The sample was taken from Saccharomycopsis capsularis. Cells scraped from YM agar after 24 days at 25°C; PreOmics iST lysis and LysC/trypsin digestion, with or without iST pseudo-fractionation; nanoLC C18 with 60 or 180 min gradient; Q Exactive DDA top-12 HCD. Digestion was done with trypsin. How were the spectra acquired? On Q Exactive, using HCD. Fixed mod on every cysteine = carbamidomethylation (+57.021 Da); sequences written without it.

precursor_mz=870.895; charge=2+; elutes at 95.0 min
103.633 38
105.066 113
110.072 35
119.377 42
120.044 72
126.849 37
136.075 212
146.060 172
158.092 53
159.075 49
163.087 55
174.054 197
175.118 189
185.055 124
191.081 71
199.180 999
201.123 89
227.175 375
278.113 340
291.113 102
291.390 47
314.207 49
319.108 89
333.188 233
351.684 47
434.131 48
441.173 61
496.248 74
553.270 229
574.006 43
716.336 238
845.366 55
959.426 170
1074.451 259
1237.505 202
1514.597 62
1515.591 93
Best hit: LFGWYDNEYGYSAR 90%
Modified residues: none
Chemical formula: C82H105N19O24
Matched intensity: 36%
Bond coverage: 9 of 13
Residues the ladder does not order: L1-W4, S12-A13
Labelled peaks: 136.075: immonium Y, 158.092: y1-NH3, 175.118: y1, 333.188: y3, 496.248: y4, 553.270: y5, 716.336: y6, 845.366: y7, 959.426: y8, 1074.451: y9, 1237.505: y10